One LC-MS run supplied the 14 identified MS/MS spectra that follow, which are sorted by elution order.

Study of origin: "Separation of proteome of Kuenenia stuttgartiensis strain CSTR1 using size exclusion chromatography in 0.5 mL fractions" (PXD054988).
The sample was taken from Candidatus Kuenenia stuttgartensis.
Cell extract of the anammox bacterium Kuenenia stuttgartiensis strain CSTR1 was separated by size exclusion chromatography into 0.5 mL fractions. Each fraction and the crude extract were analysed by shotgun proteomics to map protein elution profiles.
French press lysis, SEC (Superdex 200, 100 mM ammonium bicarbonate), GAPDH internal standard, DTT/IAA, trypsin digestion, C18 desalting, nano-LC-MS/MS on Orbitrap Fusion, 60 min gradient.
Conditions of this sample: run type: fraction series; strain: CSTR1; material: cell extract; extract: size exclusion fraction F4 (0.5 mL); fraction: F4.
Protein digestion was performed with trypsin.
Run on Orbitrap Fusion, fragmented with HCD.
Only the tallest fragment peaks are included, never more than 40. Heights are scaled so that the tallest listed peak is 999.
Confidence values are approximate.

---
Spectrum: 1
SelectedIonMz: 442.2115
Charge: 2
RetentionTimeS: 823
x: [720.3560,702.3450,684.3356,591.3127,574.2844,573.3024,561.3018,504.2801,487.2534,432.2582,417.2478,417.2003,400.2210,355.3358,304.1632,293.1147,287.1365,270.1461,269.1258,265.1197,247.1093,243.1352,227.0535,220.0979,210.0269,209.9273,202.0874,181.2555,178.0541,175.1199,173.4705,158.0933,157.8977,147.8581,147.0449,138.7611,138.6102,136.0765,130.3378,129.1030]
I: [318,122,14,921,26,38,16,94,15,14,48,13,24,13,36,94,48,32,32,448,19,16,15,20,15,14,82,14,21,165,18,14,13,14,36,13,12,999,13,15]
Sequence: YESSLER
ID confidence: confident
Other candidates: none
Elemental formula: C37H58N10O15
Monoisotopic mass: 882.4083 Da
Mass error: +0.2 ppm
Intensity explained: 88%
Matched peaks:
136.0765	immonium Y
158.0933	y1-NH3+
175.1199	y1+
243.1352	internal LE
265.1197	a2+
287.1365	y2-NH3+
293.1147	b2+
304.1632	y2+
400.2210	y3-NH3+
417.2003	internal ESSL
417.2478	y3+
487.2534	y4-NH3+
504.2801	y4+
573.3024	y5-H2O+
574.2844	y5-NH3+
591.3127	y5+
702.3450	y6-H2O+
720.3560	y6+

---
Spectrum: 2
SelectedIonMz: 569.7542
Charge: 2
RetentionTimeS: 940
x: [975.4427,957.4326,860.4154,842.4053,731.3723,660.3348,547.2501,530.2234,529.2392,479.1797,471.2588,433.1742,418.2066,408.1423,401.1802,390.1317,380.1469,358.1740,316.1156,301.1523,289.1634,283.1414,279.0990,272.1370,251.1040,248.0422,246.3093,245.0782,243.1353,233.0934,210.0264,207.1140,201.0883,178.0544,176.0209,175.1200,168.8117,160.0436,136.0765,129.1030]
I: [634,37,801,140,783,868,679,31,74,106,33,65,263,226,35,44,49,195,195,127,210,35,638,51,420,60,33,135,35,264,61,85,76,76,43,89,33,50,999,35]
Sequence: YDEALEENR
ID confidence: confident
Other candidates: none
Elemental formula: C47H71N13O20
Monoisotopic mass: 1137.4938 Da
Mass error: +0.0 ppm
Intensity explained: 86%
Matched peaks:
136.0765	immonium Y
175.1200	y1+
201.0883	internal EA
243.1353	internal LE
245.0782	internal DE
251.1040	a2+
272.1370	y2-NH3+
279.0990	b2+
289.1634	y2+
316.1156	internal DEA
380.1469	a3+
390.1317	b3-H2O+
401.1802	y3-NH3+
408.1423	b3+
418.2066	y3+
479.1797	b4+
529.2392	y4-H2O+
530.2234	y4-NH3+
547.2501	y4+
660.3348	y5+
731.3723	y6+
842.4053	y7-H2O+
860.4154	y7+
957.4326	y8-H2O+
975.4427	y8+

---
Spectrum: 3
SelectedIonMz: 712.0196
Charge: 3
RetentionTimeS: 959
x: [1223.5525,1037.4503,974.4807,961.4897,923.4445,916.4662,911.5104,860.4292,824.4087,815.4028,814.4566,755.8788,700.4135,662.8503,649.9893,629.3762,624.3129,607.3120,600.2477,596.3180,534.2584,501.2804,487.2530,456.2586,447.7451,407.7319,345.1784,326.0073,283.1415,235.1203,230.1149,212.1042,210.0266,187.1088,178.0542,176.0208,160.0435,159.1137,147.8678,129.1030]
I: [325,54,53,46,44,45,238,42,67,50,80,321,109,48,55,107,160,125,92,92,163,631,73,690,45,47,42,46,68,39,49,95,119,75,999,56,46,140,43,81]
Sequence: SVTQAHPAMANDPNAKPTGAR
ID confidence: fairly confident
Other candidates: none
Elemental formula: C88H144N30O30S
Monoisotopic mass: 2133.0385 Da
Mass error: -0.7 ppm
Intensity explained: 66%
Matched peaks:
159.1137	a2+
187.1088	b2+
212.1042	internal PN
230.1149	internal TQ
235.1203	internal HP
283.1415	internal PNA
407.7319	y8++
447.7451	y9-NH3++
456.2586	y9++
487.2530	b5+
501.2804	y5+
596.3180	a6+
600.2477	internal PAMAND
624.3129	b6+
629.3762	y6+
649.9893	y19+++
700.4135	y7+
755.8788	y15++
814.4566	y8+
815.4028	y16-H2O++
824.4087	y16++
911.5104	y9+
923.4445	b9+
974.4807	y19++
1223.5525	b12+

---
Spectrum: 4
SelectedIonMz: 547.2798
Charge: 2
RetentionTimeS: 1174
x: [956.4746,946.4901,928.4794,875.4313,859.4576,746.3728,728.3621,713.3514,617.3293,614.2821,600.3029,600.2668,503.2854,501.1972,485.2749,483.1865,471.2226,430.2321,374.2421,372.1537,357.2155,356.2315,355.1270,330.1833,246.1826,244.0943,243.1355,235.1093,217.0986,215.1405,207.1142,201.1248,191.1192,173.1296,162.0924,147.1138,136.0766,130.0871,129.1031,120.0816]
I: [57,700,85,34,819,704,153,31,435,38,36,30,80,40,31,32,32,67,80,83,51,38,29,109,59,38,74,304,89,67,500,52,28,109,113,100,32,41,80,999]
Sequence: FSLENEQVK
ID confidence: confident
Other candidates: none
Elemental formula: C48H76N12O17
Monoisotopic mass: 1092.5451 Da
Mass error: -0.1 ppm
Intensity explained: 93%
Matched peaks:
120.0816	immonium F
129.1031	y1-H2O+
130.0871	y1-NH3+
147.1138	y1+
173.1296	internal SL-CO
201.1248	internal SL
207.1142	a2+
215.1405	internal LE-CO
217.0986	b2-H2O+
235.1093	b2+
243.1355	internal LE
244.0943	internal EN
246.1826	y2+
330.1833	b3-H2O+
356.2315	y3-H2O+
357.2155	y3-NH3+
372.1537	internal NEQ
374.2421	y3+
430.2321	y7++
471.2226	internal NEQV
485.2749	y4-H2O+
501.1972	internal ENEQ
503.2854	y4+
600.3029	y5-NH3+
617.3293	y5+
728.3621	y6-H2O+
746.3728	y6+
859.4576	y7+
928.4794	y8-H2O+
946.4901	y8+

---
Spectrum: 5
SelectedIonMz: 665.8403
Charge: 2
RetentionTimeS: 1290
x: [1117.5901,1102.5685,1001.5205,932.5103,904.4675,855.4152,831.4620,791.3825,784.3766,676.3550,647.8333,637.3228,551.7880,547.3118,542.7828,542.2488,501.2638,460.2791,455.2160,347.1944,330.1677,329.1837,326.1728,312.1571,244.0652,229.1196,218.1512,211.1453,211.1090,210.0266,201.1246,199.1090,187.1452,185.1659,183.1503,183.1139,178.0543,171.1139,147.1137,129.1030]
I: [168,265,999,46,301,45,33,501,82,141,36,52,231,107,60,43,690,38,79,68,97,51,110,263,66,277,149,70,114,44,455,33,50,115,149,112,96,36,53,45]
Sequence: EVTPLDESIEAK
ID confidence: confident
Other candidates: none
Elemental formula: C57H95N13O23
Monoisotopic mass: 1329.6664 Da
Mass error: -0.2 ppm
Intensity explained: 87%
Matched peaks:
129.1030	y1-H2O+
147.1137	y1+
171.1139	internal TP-CO
183.1503	internal PL-CO
199.1090	internal TP
201.1246	a2+
211.1090	b2-H2O+
211.1453	internal PL
218.1512	y2+
229.1196	b2+
312.1571	b3-H2O+
326.1728	internal PLD
329.1837	y3-H2O+
330.1677	b3+
347.1944	y3+
455.2160	internal PLDE
460.2791	y4+
501.2638	y9++
542.2488	internal PLDES
542.7828	y10-H2O++
547.3118	y5+
551.7880	y10++
637.3228	b6-H2O+
676.3550	y6+
784.3766	b7+
791.3825	y7+
904.4675	y8+
1001.5205	y9+
1102.5685	y10+

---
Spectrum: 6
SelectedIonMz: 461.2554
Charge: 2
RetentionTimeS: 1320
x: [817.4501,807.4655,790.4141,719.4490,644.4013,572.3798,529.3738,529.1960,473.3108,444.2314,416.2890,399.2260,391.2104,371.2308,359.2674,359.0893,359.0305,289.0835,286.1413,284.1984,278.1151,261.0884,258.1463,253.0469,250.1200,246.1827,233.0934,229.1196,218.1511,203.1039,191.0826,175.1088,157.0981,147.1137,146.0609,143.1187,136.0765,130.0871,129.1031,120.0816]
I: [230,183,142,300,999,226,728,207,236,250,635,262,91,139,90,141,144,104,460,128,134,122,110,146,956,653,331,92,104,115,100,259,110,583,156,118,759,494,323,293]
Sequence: NYDLGIVK
ID confidence: confident
Other candidates: none
Elemental formula: C42H68N10O13
Monoisotopic mass: 920.4967 Da
Mass error: -0.5 ppm
Intensity explained: 65%
Matched peaks:
129.1031	y1-H2O+
130.0871	y1-NH3+
136.0765	immonium Y
147.1137	y1+
229.1196	internal DL
246.1827	y2+
250.1200	a2+
261.0884	b2-NH3+
278.1151	b2+
284.1984	internal LGI
286.1413	internal DLG
359.2674	y3+
399.2260	internal DLGI
416.2890	y4+
529.3738	y5+
644.4013	y6+
807.4655	y7+

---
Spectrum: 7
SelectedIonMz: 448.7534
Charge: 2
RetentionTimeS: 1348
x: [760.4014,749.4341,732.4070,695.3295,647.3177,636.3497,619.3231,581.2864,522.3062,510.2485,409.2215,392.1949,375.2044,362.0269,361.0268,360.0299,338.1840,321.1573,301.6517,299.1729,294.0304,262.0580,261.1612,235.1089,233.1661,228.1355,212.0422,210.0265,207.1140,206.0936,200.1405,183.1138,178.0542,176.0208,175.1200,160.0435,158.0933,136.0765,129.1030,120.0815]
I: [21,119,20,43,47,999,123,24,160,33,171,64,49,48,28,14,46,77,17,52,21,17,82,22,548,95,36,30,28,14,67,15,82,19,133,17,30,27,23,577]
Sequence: FINIAYR
ID confidence: confident
Other candidates: none
Elemental formula: C43H65N11O10
Monoisotopic mass: 895.4916 Da
Mass error: +0.7 ppm
Intensity explained: 86%
Matched peaks:
120.0815	immonium F
136.0765	immonium Y
158.0933	y1-NH3+
175.1200	y1+
200.1405	internal IN-CO
207.1140	internal AY-CO
228.1355	internal IN
233.1661	a2+
235.1089	internal AY
261.1612	b2+
299.1729	internal NIA
321.1573	y2-NH3+
338.1840	y2+
375.2044	b3+
392.1949	y3-NH3+
409.2215	y3+
522.3062	y4+
619.3231	y5-NH3+
636.3497	y5+
732.4070	y6-NH3+
749.4341	y6+

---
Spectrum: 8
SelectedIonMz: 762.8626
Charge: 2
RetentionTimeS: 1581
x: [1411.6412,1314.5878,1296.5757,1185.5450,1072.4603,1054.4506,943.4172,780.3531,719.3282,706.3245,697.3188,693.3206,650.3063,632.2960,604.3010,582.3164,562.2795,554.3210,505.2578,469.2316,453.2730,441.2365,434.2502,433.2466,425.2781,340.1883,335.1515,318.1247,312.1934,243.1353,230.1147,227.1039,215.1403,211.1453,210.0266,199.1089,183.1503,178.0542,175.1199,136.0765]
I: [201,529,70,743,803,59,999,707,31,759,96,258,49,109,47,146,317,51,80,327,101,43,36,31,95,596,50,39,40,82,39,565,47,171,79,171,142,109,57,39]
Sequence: IPELEYSMGGIC(cam)R
ID confidence: confident
Other candidates: none
Elemental formula: C65H105N17O21S2
Monoisotopic mass: 1523.7112 Da
Mass error: -0.4 ppm
Intensity explained: 95%
Matched peaks:
136.0765	immonium Y
175.1199	y1+
183.1503	a2+
199.1089	internal PE-CO
211.1453	b2+
215.1403	internal EL-CO
227.1039	internal PE
243.1353	internal EL
312.1934	a3+
318.1247	y2-NH3+
335.1515	y2+
340.1883	b3+
425.2781	a4+
453.2730	b4+
469.2316	internal PELE
505.2578	y4+
554.3210	a5+
562.2795	y5+
582.3164	b5+
632.2960	internal PELEY
693.3206	y6+
697.3188	y12-H2O++
706.3245	y12++
719.3282	internal PELEYS
780.3531	y7+
943.4172	y8+
1054.4506	y9-H2O+
1072.4603	y9+
1185.5450	y10+
1296.5757	y11-H2O+
1314.5878	y11+
1411.6412	y12+

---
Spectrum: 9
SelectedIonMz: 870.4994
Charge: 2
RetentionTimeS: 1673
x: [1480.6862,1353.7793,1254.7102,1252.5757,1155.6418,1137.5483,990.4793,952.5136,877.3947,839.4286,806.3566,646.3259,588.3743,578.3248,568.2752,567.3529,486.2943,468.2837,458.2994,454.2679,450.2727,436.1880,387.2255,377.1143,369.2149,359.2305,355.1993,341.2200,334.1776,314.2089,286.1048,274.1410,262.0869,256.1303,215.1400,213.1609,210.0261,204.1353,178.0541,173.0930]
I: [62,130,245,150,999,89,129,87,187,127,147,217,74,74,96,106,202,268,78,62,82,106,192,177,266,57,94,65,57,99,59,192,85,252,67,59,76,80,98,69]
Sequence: TATIVVPNDQLSLAIGK
ID confidence: fairly confident
Other candidates: none
Elemental formula: C77H134N20O25
Monoisotopic mass: 1738.9829 Da
Mass error: +0.8 ppm
Intensity explained: 63%
Matched peaks:
173.0930	b2+
204.1353	y2+
213.1609	internal IV
215.1400	internal TI
256.1303	b3-H2O+
274.1410	b3+
314.2089	internal TIV
359.2305	a4+
369.2149	b4-H2O+
387.2255	b4+
458.2994	a5+
468.2837	b5-H2O+
486.2943	b5+
567.3529	b6-H2O+
568.2752	internal PNDQL
578.3248	y11++
588.3743	y6+
1155.6418	y11+
1254.7102	y12+
1353.7793	y13+

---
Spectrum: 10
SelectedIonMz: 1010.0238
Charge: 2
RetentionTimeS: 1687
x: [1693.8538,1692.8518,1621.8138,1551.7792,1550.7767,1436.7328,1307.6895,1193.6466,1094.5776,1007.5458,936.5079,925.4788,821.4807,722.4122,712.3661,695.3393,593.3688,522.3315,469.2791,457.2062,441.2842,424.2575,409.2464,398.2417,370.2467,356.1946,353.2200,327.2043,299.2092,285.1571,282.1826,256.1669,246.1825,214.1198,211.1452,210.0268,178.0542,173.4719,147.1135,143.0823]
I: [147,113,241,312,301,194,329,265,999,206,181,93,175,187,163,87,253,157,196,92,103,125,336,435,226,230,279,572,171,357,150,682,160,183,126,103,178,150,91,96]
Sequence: AALAAANENVSADVEALYVK
ID confidence: confident
Other candidates: none
Elemental formula: C88H143N23O31
Monoisotopic mass: 2018.0320 Da
Mass error: +0.5 ppm
Intensity explained: 82%
Matched peaks:
143.0823	b2+
147.1135	y1+
214.1198	internal NV
246.1825	y2+
256.1669	b3+
299.2092	a4+
327.2043	b4+
370.2467	a5+
398.2417	b5+
409.2464	y3+
441.2842	a6+
457.2062	internal NENV
469.2791	b6+
522.3315	y4+
593.3688	y5+
695.3393	b8-NH3+
712.3661	b8+
722.4122	y6+
821.4807	y7+
925.4788	b10+
936.5079	y8+
1007.5458	y9+
1094.5776	y10+
1193.6466	y11+
1307.6895	y12+
1436.7328	y13+
1550.7767	y14+
1551.7792	y14+ iso1
1621.8138	y15+
1692.8518	y16+
1693.8538	y16+ iso1

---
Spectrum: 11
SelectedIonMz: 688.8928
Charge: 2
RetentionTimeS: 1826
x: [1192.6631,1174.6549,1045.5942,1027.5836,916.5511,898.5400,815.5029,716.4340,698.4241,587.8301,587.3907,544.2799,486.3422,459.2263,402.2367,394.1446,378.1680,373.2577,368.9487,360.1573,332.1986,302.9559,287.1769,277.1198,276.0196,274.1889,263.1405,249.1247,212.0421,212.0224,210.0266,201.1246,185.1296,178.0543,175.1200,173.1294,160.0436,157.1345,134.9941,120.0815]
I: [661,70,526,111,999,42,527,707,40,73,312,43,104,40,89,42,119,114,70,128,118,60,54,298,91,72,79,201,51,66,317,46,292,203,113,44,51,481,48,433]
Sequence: AIFETVETIVVR
ID confidence: confident
Other candidates: none
Elemental formula: C63H105N15O19
Monoisotopic mass: 1375.7711 Da
Mass error: -0.1 ppm
Intensity explained: 84%
Matched peaks:
120.0815	immonium F
157.1345	a2+
173.1294	internal TV-CO
175.1200	y1+
185.1296	b2+
201.1246	internal TV
249.1247	internal FE-CO
274.1889	y2+
277.1198	internal FE
332.1986	b3+
360.1573	internal FET-H2O
373.2577	y3+
378.1680	internal FET
486.3422	y4+
544.2799	b5-H2O+
587.3907	y5+
587.8301	y10-H2O++
698.4241	y6-H2O+
716.4340	y6+
815.5029	y7+
898.5400	y8-H2O+
916.5511	y8+
1027.5836	y9-H2O+
1045.5942	y9+
1174.6549	y10-H2O+
1192.6631	y10+

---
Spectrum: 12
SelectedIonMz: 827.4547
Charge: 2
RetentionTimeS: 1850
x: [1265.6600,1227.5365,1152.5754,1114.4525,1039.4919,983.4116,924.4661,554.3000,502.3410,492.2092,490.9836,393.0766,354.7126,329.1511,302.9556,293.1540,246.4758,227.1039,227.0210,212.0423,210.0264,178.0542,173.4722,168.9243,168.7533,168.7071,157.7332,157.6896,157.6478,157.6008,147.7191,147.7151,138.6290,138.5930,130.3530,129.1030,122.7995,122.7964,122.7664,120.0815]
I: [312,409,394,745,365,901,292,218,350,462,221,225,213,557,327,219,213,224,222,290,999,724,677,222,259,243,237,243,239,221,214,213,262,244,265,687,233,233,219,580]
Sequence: IFKLIDGANYC(cam)LVK
ID confidence: fairly confident
Other candidates: none
Elemental formula: C77H124N18O20S
Monoisotopic mass: 1652.8960 Da
Mass error: -0.7 ppm
Intensity explained: 21%
Matched peaks:
120.0815	immonium F
129.1030	y1-H2O+
502.3410	b4+
924.4661	y8+
1039.4919	y9+
1152.5754	y10+
1265.6600	y11+

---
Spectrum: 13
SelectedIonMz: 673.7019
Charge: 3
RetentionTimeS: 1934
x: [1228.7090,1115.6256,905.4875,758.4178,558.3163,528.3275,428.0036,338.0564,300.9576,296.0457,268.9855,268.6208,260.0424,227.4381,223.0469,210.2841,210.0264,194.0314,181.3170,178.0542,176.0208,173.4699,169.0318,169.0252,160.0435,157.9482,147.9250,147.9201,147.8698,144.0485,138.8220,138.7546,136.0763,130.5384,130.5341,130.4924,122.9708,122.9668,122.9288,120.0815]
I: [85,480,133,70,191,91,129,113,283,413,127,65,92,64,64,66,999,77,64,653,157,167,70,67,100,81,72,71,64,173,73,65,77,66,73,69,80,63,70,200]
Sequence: ISFTNDILPLFTEPQKR
ID confidence: fairly confident
Other candidates: none
Elemental formula: C93H147N23O27
Monoisotopic mass: 2018.0837 Da
Mass error: +0.1 ppm
Intensity explained: 20%
Matched peaks:
120.0815	immonium F
528.3275	y4+
558.3163	y9++
758.4178	y6+
905.4875	y7+
1115.6256	y9+
1228.7090	y10+

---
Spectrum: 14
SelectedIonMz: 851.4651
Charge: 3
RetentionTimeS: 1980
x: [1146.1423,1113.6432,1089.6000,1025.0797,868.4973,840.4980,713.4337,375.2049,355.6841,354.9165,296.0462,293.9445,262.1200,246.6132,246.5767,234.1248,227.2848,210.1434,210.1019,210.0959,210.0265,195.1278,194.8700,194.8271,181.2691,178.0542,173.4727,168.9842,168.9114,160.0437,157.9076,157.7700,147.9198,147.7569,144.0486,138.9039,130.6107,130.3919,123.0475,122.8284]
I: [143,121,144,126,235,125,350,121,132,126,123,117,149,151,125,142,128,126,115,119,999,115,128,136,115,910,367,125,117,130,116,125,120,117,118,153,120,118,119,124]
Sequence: NFLEEAIGHLTTISGQKPAVTVAR
ID confidence: fairly confident
Other candidates: none
Elemental formula: C113H186N32O35
Monoisotopic mass: 2551.3758 Da
Mass error: -0.9 ppm
Intensity explained: 21%
Matched peaks:
234.1248	a2+
262.1200	b2+
375.2049	b3+
713.4337	y7+
868.4973	y17++
1025.0797	y20++
1089.6000	y21++
1113.6432	y11+
1146.1423	y22++